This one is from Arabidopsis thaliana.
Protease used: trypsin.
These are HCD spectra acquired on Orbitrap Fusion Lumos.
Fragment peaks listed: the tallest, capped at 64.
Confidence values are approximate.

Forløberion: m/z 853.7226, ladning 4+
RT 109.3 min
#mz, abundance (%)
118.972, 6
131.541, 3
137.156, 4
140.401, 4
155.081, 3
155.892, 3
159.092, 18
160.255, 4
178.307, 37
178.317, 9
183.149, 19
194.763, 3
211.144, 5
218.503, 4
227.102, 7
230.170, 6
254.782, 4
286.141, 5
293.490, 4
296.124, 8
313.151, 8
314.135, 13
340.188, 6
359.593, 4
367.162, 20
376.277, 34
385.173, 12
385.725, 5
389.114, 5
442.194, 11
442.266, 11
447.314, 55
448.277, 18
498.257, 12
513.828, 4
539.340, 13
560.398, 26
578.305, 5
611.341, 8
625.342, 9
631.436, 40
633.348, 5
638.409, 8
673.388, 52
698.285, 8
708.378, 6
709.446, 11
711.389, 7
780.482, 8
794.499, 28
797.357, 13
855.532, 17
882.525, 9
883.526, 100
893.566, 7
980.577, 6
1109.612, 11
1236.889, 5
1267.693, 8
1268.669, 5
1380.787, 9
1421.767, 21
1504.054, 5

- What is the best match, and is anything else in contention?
  [TMT6plex]-FAPQPIPESALLTGPLEPTNEWYAIAK[TMT6plex]
Estimated probability: 0.99

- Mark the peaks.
  376.28 y_1, 447.31 y_2, 560.40 y_3, 631.44 y_4, 794.50 y_5, 1421.77 y_10, 711.39 y_10 2+, 448.28 b_2, 673.39 b_4, 883.53 b_6, 980.58 b_7, 1109.61 b_8, 1267.69 b_10, 1380.79 b_11, 855.53 a_6, 155.08 internal GP, 183.15 internal PI-CO, 211.14 internal PI, 227.10 internal PE, 296.12 internal PES-H2O, 313.15 internal PTN, 314.14 internal PES, 340.19 internal IPE, 385.17 internal PESA, 442.19 internal EPTN, 498.26 internal PESAL, 611.34 internal PESALL, 159.09 immonium W, 230.17 tag ion

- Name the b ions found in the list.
  b2, b4, b6, b7, b8, b10 and b11.

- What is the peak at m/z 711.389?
  m/z 711.389 is y_10 2+: the last 10 residues (PTNEWYAIAK), charge 2+.

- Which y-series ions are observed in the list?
  y1, y2, y3, y4, y5 and y10.